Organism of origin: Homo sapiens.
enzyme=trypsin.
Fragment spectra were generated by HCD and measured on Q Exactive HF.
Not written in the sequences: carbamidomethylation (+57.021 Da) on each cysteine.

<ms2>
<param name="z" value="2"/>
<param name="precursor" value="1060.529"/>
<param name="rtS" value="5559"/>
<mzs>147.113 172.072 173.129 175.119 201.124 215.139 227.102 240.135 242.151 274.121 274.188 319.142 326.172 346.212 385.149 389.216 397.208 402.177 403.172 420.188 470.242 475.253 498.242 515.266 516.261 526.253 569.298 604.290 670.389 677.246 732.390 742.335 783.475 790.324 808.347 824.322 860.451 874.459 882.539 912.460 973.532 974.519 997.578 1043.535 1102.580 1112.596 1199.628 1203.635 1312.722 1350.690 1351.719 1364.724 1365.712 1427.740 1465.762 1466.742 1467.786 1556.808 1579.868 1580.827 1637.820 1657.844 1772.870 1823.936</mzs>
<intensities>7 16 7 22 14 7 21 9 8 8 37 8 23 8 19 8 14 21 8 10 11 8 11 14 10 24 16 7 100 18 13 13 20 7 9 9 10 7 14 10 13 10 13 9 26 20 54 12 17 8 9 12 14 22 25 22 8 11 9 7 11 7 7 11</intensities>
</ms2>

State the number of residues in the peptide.
19 residues long.

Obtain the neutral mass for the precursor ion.
2119.043 Da; that is (m/z − 1.00728) times 2.

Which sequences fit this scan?
ISFDTEDLSDDVIPLADVR
ID confidence: near certain

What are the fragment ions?
173.129 (a2) | 175.119 (y1) | 201.124 (b2) | 274.188 (y2) | 389.216 (y3) | 397.208 (internal PLAD) | 670.389 (y6) | 783.475 (y7) | 790.324 (b7-H2O) | 808.347 (b7) | 882.539 (y8) | 997.578 (y9) | 1112.596 (y10) | 1199.628 (y11) | 1312.722 (y12) | 1427.740 (y13) | 1556.808 (y14) | 1657.844 (y15) | 1772.870 (y16)

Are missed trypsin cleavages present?
No missed cleavages.